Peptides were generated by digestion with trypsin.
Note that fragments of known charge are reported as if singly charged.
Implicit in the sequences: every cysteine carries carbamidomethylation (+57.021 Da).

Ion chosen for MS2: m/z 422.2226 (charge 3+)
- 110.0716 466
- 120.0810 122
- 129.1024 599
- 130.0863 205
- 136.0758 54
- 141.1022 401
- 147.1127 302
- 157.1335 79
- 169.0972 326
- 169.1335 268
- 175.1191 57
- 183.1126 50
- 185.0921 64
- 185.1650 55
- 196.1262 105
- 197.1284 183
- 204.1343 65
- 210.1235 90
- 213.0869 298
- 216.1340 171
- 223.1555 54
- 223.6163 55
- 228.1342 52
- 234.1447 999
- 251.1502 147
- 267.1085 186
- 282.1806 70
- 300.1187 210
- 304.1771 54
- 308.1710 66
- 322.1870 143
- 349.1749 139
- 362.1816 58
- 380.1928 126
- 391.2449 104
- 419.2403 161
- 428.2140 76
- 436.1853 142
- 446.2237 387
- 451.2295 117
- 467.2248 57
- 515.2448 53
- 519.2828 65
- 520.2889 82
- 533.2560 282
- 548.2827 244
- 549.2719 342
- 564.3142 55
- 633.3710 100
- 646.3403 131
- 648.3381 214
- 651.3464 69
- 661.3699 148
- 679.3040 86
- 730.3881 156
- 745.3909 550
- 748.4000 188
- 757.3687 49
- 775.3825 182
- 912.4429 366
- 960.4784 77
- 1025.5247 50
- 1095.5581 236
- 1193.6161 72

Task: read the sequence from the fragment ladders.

At charge 3+, a precursor m/z of 422.2226 gives a neutral mass of 1263.646 Da.

Beginning at water plus a proton (19.018), read the y ions from the C-terminus:
y1 147.1127: +128.0949 = K
y2 234.1447: +87.0320 = S
y3 349.1749: +115.0302 = D
y4 446.2237: +97.0488 = P
y5 533.2560: +87.0323 = S
y6 646.3403: +113.0843 = L/I
y7 775.3825: +129.0422 = E
y8 912.4429: +137.0604 = H
y9 1025.5247: +113.0818 = L/I
y11 1193.6161: +168.0914 = tentatively A + P, order unknown
Interval from the last y ion to the full peptide (MH+): 71.04 = A

Combined: A(168.0914 Da)LHELSPDSK. These steps give only the mass of each gap. Any L could be I.

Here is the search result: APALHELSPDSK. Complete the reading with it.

168.0914 Da is PA, whose residues add up to 168.090.
The peptide's calculated mass is 1263.646 Da.

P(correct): 0.99
Assigned peaks: 147.11 is y1 | 234.14 is y2 | 349.17 is y3 | 446.22 is y4 | 223.62 is y4++ | 533.26 is y5 | 646.34 is y6 | 775.38 is y7 | 912.44 is y8 | 1025.52 is y9 | 1193.62 is y11 | 169.10 is b2 | 129.10 is y1-H2O | 130.09 is y1-NH3 | 216.13 is y2-H2O | 428.21 is y4-H2O | 515.24 is y5-H2O | 757.37 is y7-H2O | 141.10 is a2 | 185.09 is int SP | 213.09 is int PD | 223.16 is int LH-CO | 251.15 is int LH | 267.11 is int HE | 282.18 is int PAL | 300.12 is int SPD | 322.19 is int ALH | 362.18 is int LHE-H2O | 380.19 is int LHE | 419.24 is int PALH | 451.23 is int ALHE | 467.22 is int HELS | 548.28 is int PALHE | 661.37 is int PALHEL | 110.07 is imm H